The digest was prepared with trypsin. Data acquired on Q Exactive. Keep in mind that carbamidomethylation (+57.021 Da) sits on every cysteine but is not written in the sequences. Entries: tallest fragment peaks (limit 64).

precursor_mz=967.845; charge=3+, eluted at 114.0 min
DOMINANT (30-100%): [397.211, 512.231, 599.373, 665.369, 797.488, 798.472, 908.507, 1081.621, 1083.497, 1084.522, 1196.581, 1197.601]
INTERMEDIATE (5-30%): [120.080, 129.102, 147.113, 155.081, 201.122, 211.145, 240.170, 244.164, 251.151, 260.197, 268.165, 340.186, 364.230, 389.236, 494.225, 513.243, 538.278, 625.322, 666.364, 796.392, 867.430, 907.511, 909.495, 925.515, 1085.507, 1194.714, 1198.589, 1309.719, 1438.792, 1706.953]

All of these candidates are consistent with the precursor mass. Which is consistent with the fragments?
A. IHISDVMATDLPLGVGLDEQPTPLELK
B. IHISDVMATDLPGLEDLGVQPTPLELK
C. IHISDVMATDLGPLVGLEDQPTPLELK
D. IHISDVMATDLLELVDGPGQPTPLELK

Choose B, IHISDVMATDLPGLEDLGVQPTPLELK. The counts of b and y ions that match are 13 for A, 16 for B, 13 for C and 12 for D.

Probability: 0.99
What each peak is: 129.102 = y1-18, 147.113 = y1, 155.081 = int(PG), 201.122 = int(IS), 211.145 = int(LP), 251.151 = b2, 260.197 = y2, 268.165 = int(LPG), 340.186 = int(PLE), 364.230 = b3, 389.236 = y3, 512.231 = int(PGLED), 599.373 = y5, 665.369 = b6, 796.392 = b7, 797.488 = y7, 867.430 = b8, 907.511 = y8-18, 908.507 = y8-17, 1081.621 = y10, 1083.497 = b10, 1194.714 = y11, 1196.581 = b11, 1309.719 = y12, 1438.792 = y13